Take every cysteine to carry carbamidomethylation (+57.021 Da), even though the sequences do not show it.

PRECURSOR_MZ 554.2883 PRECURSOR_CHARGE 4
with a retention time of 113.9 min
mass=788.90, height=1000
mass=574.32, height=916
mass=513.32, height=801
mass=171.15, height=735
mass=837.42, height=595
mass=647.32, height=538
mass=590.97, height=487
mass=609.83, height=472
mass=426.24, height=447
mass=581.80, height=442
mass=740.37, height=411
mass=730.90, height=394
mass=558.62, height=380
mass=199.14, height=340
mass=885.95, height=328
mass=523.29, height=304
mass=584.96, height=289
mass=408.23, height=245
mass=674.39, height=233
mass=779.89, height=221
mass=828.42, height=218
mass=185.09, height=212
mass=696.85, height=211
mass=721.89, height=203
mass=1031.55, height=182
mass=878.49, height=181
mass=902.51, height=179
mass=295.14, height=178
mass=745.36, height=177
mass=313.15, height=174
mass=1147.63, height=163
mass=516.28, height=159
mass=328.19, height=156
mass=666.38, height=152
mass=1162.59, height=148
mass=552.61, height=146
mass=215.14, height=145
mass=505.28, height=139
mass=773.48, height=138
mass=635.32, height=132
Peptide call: GATTLPPPSVMMEEVNERKK
Estimated confidence: 99%
Modified residues: none; Formula: C94H160N26O31S2; Protein: Flavin-containing monooxygenase 1 (Fmo1, P50285); Taxon: Mus musculus; Precursor neutral mass: 2213.124 Da; Order not shown by the fragments: G1-L5, E14-V15, N16-K20
Identified fragments:
mass=788.90, height=1000 "y13++"
mass=574.32, height=916 "n/a"
mass=513.32, height=801 "n/a"
mass=171.15, height=735 "n/a"
mass=837.42, height=595 "y14++"
mass=647.32, height=538 "y10++"
mass=590.97, height=487 "y15+++"
mass=609.83, height=472 "n/a"
mass=426.24, height=447 "b5-H2O"
mass=581.80, height=442 "y9++"
mass=740.37, height=411 "y12++"
mass=730.90, height=394 "n/a"
mass=558.62, height=380 "y14+++"
mass=199.14, height=340 "n/a"
mass=885.95, height=328 "y15++"
mass=523.29, height=304 "b6-H2O"
mass=584.96, height=289 "n/a"
mass=408.23, height=245 "n/a"
mass=674.39, height=233 "y5"
mass=779.89, height=221 "y13-H2O++"
mass=828.42, height=218 "y14-H2O++"
mass=185.09, height=212 "internal PS"
mass=696.85, height=211 "y11++"
mass=721.89, height=203 "n/a"
mass=1031.55, height=182 "y8"
mass=878.49, height=181 "n/a"
mass=902.51, height=179 "y7"
mass=295.14, height=178 "n/a"
mass=745.36, height=177 "n/a"
mass=313.15, height=174 "b4-H2O"
mass=1147.63, height=163 "n/a"
mass=516.28, height=159 "y8++"
mass=328.19, height=156 "n/a"
mass=666.38, height=152 "n/a"
mass=1162.59, height=148 "y9"
mass=552.61, height=146 "n/a"
mass=215.14, height=145 "internal TL"
mass=505.28, height=139 "n/a"
mass=773.48, height=138 "n/a"
mass=635.32, height=132 "n/a"
Looks chimeric with: VVEIAPATHLDPQLR [z=3] - 199.14 = b2, 328.19 = b3, 513.32 = y4, 878.49 = y7, 1147.63 = y10

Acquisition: The material is from Mus musculus. The study asks how the mRNA-binding protein CLUH organises mitochondrial metabolism in liver cells in response to nutrients. Label-free proteomics compared primary hepatocytes from liver-specific Cluh knockout mice and wild-type littermates, under basal glucose-rich medium and after 2 h of HBSS starvation. Sample conditions: material: primary hepatocytes; genotype: liver-specific Cluh knockout. Digestion protease: trypsin. Recorded with HCD fragmentation (instrument: Q Exactive).